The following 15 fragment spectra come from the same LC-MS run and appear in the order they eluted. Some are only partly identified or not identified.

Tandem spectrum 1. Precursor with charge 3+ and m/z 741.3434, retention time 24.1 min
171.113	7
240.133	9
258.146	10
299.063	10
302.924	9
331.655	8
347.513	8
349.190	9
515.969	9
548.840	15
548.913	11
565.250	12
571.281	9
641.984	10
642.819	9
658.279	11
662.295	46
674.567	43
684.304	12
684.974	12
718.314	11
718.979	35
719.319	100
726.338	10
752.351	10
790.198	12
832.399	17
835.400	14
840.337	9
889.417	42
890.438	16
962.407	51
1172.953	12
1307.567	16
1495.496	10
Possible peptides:
  VAKEDQDKSSDEGLGPSSDEK with an M+1 precursor: high
Modifications: none
Protein's organism: Mytilus edulis
Order taken from the database: V1-A2, K3-K8, S9-E12, S17-K21
Fragment annotation: 171.11 -> b2, 258.15 -> y2-18, 331.66 -> y6(2+), 565.25 -> y5, 658.28 -> b12-17(2+), 662.30 -> y6, 684.30 -> y19(3+), 719.32 -> y7, 832.40 -> y8, 889.42 -> y9, 1307.57 -> y13

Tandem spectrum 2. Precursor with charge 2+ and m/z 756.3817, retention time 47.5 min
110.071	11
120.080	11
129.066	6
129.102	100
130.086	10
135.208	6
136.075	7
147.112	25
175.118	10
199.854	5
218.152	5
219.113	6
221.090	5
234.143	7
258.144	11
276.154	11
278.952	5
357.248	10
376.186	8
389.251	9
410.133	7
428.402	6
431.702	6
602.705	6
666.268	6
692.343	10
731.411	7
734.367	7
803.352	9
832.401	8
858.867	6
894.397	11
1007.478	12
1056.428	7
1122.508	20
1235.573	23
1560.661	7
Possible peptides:
  KFLDLC[Carbamidomethyl]SQKDEK with an M+1 precursor: very high
Modifications: carbamidomethylation on C6
Protein's organism: Mytilus edulis
Order taken from the database: K1-F2, S7-D10
Fragment annotation: 120.08 -> Imm-F, 129.10 -> y1-18, 130.09 -> y1-17, 147.11 -> y1, 258.14 -> y2-18, 276.15 -> y2, 376.19 -> int FLD, 389.25 -> b3, 734.37 -> y6, 894.40 -> y7, 1007.48 -> y8, 1122.51 -> y9, 1235.57 -> y10

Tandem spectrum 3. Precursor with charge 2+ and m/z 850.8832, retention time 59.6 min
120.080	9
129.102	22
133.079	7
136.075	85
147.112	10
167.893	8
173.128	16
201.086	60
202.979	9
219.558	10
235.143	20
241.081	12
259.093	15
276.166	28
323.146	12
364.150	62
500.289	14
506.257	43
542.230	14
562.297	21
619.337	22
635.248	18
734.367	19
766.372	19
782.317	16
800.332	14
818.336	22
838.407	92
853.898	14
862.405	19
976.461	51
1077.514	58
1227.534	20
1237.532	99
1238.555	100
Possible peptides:
  AEYVC[Carbamidomethyl]TNQDITETR with an M+1 precursor: very high
Modifications: carbamidomethylation on C5
Protein's organism: Mytilus edulis
Order taken from the database: A1-E2, N7-Q8, T11-E12, T13-R14
Fragment annotation: 136.08 -> Imm-Y, 201.09 -> b2, 276.17 -> y2, 364.15 -> b3, 506.26 -> y4, 619.34 -> y5, 734.37 -> y6, 976.46 -> y8, 1077.51 -> y9, 1237.53 -> y10

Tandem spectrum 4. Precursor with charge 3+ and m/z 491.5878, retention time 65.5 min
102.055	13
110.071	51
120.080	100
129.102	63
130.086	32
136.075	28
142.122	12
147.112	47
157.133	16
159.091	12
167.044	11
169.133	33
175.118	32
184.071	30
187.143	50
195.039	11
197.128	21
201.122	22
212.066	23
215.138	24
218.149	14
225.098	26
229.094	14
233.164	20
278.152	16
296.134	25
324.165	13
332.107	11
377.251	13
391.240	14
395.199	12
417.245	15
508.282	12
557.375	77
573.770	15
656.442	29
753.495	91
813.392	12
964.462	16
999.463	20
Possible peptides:
  LASHVLESEDIMK with an M+1 precursor: high
Modifications: none
Protein's organism: Mytilus edulis
Order taken from the database: L1-V5, L6-D10
Fragment annotation: 102.06 -> Imm-E, 110.07 -> Imm-H, 129.10 -> y1-18, 130.09 -> y1-17, 147.11 -> y1, 157.13 -> a2, 278.15 -> y2, 391.24 -> y3, 508.28 -> b5, 964.46 -> y8

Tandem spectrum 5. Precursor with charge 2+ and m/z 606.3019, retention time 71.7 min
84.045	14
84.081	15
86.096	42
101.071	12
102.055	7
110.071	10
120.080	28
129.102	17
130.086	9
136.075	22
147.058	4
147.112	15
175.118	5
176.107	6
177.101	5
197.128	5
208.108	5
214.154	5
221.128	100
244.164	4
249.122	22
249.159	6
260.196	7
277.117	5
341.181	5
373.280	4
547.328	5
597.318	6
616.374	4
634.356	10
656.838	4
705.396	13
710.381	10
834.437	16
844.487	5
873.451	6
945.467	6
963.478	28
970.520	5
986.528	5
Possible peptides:
  TFEEASC[Propionamide]IIK: high
Modifications: propionamide on C7
Protein's organism: Mytilus edulis
Order taken from the database: T1-F2
Fragment annotation: 84.05 -> Imm-E-18, 84.08 -> Imm-K-17, 86.10 -> Imm-L/I, 102.06 -> Imm-E, 120.08 -> Imm-F, 129.10 -> y1-18, 130.09 -> y1-17, 147.11 -> y1, 221.13 -> a2, 249.12 -> b2, 260.20 -> y2, 277.12 -> int FE, 373.28 -> y3, 547.33 -> y4, 634.36 -> y5, 705.40 -> y6, 834.44 -> y7, 945.47 -> y8-18, 963.48 -> y8

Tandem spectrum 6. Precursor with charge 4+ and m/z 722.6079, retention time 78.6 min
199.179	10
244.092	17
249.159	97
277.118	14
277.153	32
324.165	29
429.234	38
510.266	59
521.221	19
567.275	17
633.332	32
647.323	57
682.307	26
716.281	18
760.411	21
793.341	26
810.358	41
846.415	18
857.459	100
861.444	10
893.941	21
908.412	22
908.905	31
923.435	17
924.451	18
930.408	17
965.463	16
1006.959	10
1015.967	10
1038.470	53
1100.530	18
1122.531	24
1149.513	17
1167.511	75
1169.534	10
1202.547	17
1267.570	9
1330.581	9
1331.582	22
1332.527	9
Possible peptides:
  KLIEC[Carbamidomethyl]GAN[Deamidated]VDARDEEDLTPLHYTAR: low
  KLIEC[Carbamidomethyl]GANVDARDEEDLTPLHYTAR with an M+1 precursor: low
Either deamidation, or the instrument picked a heavier isotope.
Protein's organism: Mytilus edulis
Fragment annotation (top candidate): 244.09 -> int GAN[Deamidated], 324.17 -> y5(2+), 429.23 -> y7(2+), 510.27 -> y4, 647.32 -> y5, 760.41 -> y6, 857.46 -> y7, 893.94 -> y15(2+), 908.91 -> b16(2+), 1006.96 -> b18-18(2+), 1015.97 -> b18(2+), 1122.53 -> y20(2+), 1202.55 -> y21(2+)

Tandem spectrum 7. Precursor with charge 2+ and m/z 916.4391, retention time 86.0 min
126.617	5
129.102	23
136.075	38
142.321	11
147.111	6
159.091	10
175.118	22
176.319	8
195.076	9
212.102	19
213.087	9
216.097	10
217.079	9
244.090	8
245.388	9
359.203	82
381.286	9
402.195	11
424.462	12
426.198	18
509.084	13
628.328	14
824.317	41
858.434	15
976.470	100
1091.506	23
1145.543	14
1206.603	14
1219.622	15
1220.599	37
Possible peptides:
  NPDVWKDPEIYDPSR with an M+1 precursor: high
Modifications: none
Protein's organism: Mytilus edulis
Order taken from the database: N1-P2, D3-V4, W5-K6, P8-D12, P13-S14
Fragment annotation: 136.08 -> Imm-Y, 159.09 -> Imm-W, 175.12 -> y1, 195.08 -> b2-17, 212.10 -> b2, 213.09 -> int PD, 359.20 -> y3, 426.20 -> b4, 976.47 -> y8, 1091.51 -> y9

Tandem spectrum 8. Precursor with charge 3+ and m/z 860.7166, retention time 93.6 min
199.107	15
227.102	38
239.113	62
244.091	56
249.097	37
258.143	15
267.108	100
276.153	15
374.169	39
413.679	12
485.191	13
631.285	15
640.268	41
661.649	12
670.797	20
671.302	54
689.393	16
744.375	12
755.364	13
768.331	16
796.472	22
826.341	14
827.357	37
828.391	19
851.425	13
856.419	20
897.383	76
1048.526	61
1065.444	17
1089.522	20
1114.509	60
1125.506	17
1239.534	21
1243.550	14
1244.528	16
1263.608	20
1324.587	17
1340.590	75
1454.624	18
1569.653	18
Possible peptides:
  HEPFEWALDNPEEETNHVEEK with an M+1 precursor: very high
Modifications: none
Protein's organism: Mytilus edulis
Order taken from the database: H1-E2, P3-E5, N16-E19, E20-K21
Fragment annotation: 199.11 -> int EP-28, 227.10 -> int EP, 239.11 -> a2, 249.10 -> b2-18, 258.14 -> y2-18, 267.11 -> b2, 276.15 -> y2, 374.17 -> int EPF, 413.68 -> b6(2+), 631.29 -> int PFEWA, 640.27 -> b5, 670.80 -> y11(2+), 671.30 -> y11(2+) iso1, 755.36 -> y6, 826.34 -> b6, 856.42 -> y7, 897.38 -> b7, 1114.51 -> y9, 1125.51 -> b9, 1239.53 -> b10, 1243.55 -> y10, 1340.59 -> y11, 1454.62 -> y12, 1569.65 -> y13

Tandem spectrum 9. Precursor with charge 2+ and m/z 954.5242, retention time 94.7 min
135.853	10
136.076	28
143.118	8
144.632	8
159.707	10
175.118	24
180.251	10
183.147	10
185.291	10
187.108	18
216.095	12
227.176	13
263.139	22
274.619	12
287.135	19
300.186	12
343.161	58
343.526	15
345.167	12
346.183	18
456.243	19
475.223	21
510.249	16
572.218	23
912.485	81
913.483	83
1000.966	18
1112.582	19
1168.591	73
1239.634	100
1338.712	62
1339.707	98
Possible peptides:
  ILNDIVAGAQPQLVEGNR with an M+1 precursor: very high
Modifications: none
Protein's organism: Mytilus edulis
Order taken from the database: N3-D4, G8-Q10, P11-V14, G16-N17
Fragment annotation: 175.12 -> y1, 227.18 -> b2, 343.16 -> int LND, 346.18 -> y3, 456.24 -> b4, 475.22 -> y4, 912.49 -> y8, 913.48 -> y8 iso1, 1168.59 -> y11, 1239.63 -> y12, 1338.71 -> y13, 1339.71 -> y13 iso1

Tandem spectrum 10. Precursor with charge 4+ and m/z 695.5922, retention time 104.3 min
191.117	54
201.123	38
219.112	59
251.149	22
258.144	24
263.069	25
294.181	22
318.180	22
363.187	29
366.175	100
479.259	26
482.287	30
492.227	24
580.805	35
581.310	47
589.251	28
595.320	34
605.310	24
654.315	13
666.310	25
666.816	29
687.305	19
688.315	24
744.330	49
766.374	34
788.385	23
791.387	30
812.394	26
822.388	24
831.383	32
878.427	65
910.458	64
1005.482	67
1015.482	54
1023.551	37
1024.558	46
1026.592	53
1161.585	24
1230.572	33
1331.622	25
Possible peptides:
  FAVVKEDTDLESLTSQHSWLESEK with an M+1 precursor: very high
Modifications: none
Protein's organism: Mytilus edulis
Order taken from the database: F1-A2, V4-D9, L10-E11, S12-L13, S15-Q16, S22-K24
Fragment annotation: 191.12 -> a2, 201.12 -> int SL, 219.11 -> b2, 258.14 -> y2-18, 318.18 -> b3, 363.19 -> y3, 492.23 -> y4, 605.31 -> y5, 666.31 -> y11(2+), 666.82 -> y11(2+) iso1, 766.37 -> y13(2+), 791.39 -> y6, 822.39 -> y14-17(2+), 878.43 -> y7, 1005.48 -> b9, 1015.48 -> y8, 1230.57 -> y10, 1331.62 -> y11

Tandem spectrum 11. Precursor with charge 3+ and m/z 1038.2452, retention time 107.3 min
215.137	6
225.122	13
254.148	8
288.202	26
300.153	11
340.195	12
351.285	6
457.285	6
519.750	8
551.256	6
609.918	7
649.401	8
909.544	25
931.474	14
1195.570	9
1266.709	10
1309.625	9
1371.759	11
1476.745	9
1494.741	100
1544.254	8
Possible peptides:
  ELGAPIPNKPLVFLKPTTTYITEGQDIR with an M+1 precursor: low
  ELGAPIPN[Deamidated]KPLVFLKPTTTYITEGQDIR: very low
Either deamidation, or the instrument picked a heavier isotope.
Fragment annotation (top candidate): 215.14 -> a2, 225.12 -> b2-18, 288.20 -> y2, 300.15 -> b3, 340.20 -> int PNK, 649.40 -> int PNKPLV, 931.47 -> y8, 1476.75 -> y13-18, 1494.74 -> y13

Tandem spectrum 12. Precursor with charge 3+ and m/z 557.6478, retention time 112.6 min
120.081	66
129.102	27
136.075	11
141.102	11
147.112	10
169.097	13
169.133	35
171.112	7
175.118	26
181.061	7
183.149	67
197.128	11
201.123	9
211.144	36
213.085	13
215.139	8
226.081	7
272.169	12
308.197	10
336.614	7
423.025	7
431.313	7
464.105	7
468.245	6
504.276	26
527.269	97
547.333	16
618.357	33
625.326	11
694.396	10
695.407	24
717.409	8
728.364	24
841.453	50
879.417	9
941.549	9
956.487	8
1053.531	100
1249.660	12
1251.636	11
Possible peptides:
  LPPLPVPDLSHTLDR with an M+1 precursor: very high
Modifications: none
Order taken from the database: L1-P2, P5-V6, S10-H11, T12-D14
Fragment annotation: 169.13 -> int PV-28, 175.12 -> y1, 183.15 -> a2, 197.13 -> int PV, 201.12 -> int LS, 211.14 -> b2, 213.09 -> int PD, 215.14 -> int TL, 308.20 -> b3, 504.28 -> y4, 527.27 -> y9(2+), 625.33 -> y11(2+), 728.36 -> y6, 841.45 -> y7, 956.49 -> y8, 1053.53 -> y9, 1249.66 -> y11

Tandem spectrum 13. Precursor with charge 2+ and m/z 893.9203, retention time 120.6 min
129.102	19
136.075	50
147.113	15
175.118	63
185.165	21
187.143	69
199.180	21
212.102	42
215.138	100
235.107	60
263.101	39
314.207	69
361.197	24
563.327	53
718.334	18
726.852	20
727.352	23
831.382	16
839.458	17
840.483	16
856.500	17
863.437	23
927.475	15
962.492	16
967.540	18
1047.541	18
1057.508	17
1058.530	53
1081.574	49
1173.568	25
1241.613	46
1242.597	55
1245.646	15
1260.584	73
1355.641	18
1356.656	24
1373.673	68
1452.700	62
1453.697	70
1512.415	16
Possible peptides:
  DFAPNC[Carbamidomethyl]NQYIQLFR with an M+1 precursor: very high
Modifications: carbamidomethylation on C6
Order taken from the database: D1-F2, Q8-I10, Q11-F13
Fragment annotation: 136.08 -> Imm-Y, 175.12 -> y1, 235.11 -> a2, 263.10 -> b2, 563.33 -> y4, 718.33 -> y11-17(2+), 726.85 -> y11(2+), 727.35 -> y11(2+) iso1, 967.54 -> y7, 1081.57 -> y8, 1241.61 -> y9, 1355.64 -> y10, 1356.66 -> y10 iso1, 1452.70 -> y11, 1453.70 -> y11 iso1

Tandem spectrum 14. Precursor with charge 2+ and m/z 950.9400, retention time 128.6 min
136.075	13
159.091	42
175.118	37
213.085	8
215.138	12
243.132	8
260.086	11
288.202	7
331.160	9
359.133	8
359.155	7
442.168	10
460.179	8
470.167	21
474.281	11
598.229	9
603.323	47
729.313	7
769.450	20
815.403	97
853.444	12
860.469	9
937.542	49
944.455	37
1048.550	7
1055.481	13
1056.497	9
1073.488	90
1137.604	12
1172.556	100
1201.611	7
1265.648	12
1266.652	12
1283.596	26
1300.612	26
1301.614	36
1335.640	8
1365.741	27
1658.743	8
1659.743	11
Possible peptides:
  IEN[Deamidated]GWQVEEPDEWLR: very high
Modifications: deamidation on N3
Protein's organism: Mytilus edulis
Order taken from the database: I1-E2, N3-W5, P10-D11
Fragment annotation: 159.09 -> Imm-W, 175.12 -> y1, 213.09 -> int PD, 215.14 -> a2, 243.13 -> b2, 288.20 -> y2, 359.13 -> int N[Deamidated]GW, 474.28 -> y3, 603.32 -> y4, 729.31 -> b6, 815.40 -> y6, 1055.48 -> y8-18, 1073.49 -> y8, 1172.56 -> y9, 1283.60 -> y10-17, 1300.61 -> y10, 1301.61 -> y10 iso1, 1658.74 -> y13, 1659.74 -> y13 iso1

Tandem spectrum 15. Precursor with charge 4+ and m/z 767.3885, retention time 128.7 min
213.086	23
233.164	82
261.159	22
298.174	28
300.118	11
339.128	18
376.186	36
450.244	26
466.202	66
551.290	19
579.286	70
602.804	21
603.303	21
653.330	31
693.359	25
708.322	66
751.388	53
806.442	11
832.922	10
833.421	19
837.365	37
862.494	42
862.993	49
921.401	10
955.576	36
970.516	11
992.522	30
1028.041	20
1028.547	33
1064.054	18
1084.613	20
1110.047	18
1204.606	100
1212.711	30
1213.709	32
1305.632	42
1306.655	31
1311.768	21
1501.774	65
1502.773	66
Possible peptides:
  HGGVDIEETADTDPDSIVKEPVDILTGIK with an M+3 precursor: high
Modifications: none
Protein's organism: Mytilus edulis
Order taken from the database: H1-D5, T9-A10, T12-D13, P14-I17, P21-K29
Fragment annotation: 300.12 -> int PDS, 466.20 -> b5, 551.29 -> a6, 579.29 -> b6, 708.32 -> b7, 837.37 -> b8, 862.49 -> y16(2+), 862.99 -> y16(2+) iso1, 955.58 -> y9, 970.52 -> y18(2+), 1028.04 -> y19(2+), 1028.55 -> y19(2+) iso1, 1084.61 -> y10, 1212.71 -> y11, 1213.71 -> y11 iso1, 1311.77 -> y12

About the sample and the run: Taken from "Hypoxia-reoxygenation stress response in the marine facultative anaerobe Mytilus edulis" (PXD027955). Sample: Mytilus edulis. Recorded for this sample: material: digestive gland mitochondria; extract: phosphoprotein enrichment; treatment: normoxic control. Digestion: trypsin. Spectrometer: Q Exactive.